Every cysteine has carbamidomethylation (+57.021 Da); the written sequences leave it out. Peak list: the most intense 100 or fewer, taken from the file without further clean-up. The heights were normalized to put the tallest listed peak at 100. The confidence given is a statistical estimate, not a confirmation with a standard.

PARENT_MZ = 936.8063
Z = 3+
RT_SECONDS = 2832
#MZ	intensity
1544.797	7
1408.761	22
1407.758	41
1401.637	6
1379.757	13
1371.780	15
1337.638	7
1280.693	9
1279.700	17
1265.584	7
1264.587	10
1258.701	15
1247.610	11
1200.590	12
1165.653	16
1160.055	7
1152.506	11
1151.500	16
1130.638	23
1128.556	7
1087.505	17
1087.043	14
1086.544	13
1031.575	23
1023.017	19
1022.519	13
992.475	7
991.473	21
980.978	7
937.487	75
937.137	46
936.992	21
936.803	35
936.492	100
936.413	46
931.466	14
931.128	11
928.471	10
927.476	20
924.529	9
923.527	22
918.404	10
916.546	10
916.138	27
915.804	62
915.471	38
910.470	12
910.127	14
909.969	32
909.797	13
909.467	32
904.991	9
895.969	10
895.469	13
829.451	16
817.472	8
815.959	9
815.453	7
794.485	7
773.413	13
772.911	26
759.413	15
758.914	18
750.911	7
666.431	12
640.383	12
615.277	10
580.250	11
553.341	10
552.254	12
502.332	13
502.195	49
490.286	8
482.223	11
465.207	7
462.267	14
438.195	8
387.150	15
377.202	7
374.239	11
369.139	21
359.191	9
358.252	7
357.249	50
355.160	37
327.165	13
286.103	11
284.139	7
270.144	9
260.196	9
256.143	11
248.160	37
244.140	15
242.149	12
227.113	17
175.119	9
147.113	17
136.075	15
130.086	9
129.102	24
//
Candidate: SRPVIIQELENQHLCPEQM[+15.9949]LETK (99%)
Mods: oxidation on M19
Formula: C119H198N34O40S2
Calculated mass: 2807.3946 Da
Precursor mass error: +0.9 ppm
Matched intensity: 57%
Bond coverage: 17 of 22
Protein: Thrombospondin type-1 domain-containing protein 7A (THSD7A, Q9UPZ6)
Measured neutral mass: 2807.397 Da
Marked peaks: y1-H2O (129.10), y1-NH3 (130.09), y1 (147.11), b2-NH3 (227.11), b2 (244.14), y2 (248.16), internal PEQ (355.16), y3-H2O (359.19), y3 (377.20), b8++ (462.27), y4 (490.29), internal PEQM[+15.9949] (502.20), b5 (553.34), internal PEQM[+15.9949]L (615.28), b6 (666.43), b13++ (772.91), b13++ 13C (773.41), b7 (794.49), b14++ (829.45), b15++ (909.47), b15++ 13C (909.97), b15++ 13C2 (910.47), prec-CH4SO+++ (915.47), prec-CH4SO+++ 13C (915.80), prec-CH4SO+++ 13C2 (916.14), b8 (923.53), b8 13C (924.53), y8-CH4SO (927.48), y8-CH4SO 13C (928.47), prec-NH3+++ (931.13), prec-NH3+++ 13C (931.47), prec+++ (936.80), prec+++ 13C (937.14), y8 (991.47), y8 13C (992.48), b17++ (1022.52), b17++ 13C (1023.02), b18++ (1086.54), b18++ 13C (1087.04), y9-CH4SO (1087.51), y9 (1151.50), y9 13C (1152.51), b19++ (1160.06), b10 (1165.65), y10-CH4SO (1200.59), y10 (1264.59), y10 13C (1265.58), b11 (1279.70), b11 13C (1280.69), y11-CH4SO (1337.64), a12 (1379.76), y11 (1401.64), b12 (1407.76), b12 13C (1408.76)

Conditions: Derived from Homo sapiens. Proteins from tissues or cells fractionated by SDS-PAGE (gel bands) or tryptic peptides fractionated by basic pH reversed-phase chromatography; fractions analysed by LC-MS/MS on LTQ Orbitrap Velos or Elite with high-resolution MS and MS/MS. Sample details: clinical group: histologically normal; time: fetal; material: testis; extract: basic reversed-phase peptide fractionation; method: basic reversed-phase fractionation, LTQ Orbitrap Elite; fraction: 07. Protease for the digest: trypsin. The experiment used HCD for fragmentation.